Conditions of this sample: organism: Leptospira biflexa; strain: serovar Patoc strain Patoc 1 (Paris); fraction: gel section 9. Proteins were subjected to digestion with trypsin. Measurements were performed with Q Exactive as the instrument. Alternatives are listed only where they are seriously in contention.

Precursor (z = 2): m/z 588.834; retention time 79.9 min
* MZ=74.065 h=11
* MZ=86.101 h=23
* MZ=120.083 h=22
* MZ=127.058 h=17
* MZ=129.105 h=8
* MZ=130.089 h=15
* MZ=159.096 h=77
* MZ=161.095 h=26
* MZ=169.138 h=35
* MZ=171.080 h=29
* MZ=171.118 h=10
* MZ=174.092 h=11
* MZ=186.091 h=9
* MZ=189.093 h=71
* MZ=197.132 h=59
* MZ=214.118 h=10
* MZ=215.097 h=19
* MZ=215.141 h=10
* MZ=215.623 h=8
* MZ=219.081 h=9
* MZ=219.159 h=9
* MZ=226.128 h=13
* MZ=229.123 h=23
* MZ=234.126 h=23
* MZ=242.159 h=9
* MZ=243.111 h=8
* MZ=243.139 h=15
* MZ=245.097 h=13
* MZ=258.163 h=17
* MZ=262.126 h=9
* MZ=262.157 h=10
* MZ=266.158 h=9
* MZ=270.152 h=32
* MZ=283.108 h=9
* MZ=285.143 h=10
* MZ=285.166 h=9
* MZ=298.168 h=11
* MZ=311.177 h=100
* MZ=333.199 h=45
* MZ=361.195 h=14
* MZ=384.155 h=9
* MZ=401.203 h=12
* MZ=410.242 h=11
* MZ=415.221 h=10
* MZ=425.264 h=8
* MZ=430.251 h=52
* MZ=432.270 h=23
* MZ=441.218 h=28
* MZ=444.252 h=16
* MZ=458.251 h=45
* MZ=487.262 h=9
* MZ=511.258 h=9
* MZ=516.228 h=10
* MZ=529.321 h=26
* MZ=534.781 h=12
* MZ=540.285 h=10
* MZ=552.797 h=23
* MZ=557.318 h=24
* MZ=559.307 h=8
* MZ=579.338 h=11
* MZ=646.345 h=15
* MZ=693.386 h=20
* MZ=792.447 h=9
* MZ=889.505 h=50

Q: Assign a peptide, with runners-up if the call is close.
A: {"TSVPVNFVWK": "99%"}

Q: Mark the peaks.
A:
- 120.083: imm. F
- 129.105: y1-H2O
- 130.089: y1-NH3
- 159.096: imm. W
- 161.095: a2
- 171.080: b2-H2O
- 189.093: b2
- 270.152: b3-H2O
- 311.177: internal PVN
- 333.199: y2
- 361.195: internal VNF
- 410.242: internal VPVN
- 432.270: y3
- 458.251: internal PVNF
- 557.318: internal PVNFV
- 579.338: y4
- 693.386: y5
- 792.447: y6
- 889.505: y7

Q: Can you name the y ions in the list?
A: y2, y3, y4, y5, y6 and y7.

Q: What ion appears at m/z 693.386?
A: What appears at m/z 693.386 is y5, namely the last 5 residues (NFVWK), charge 1+.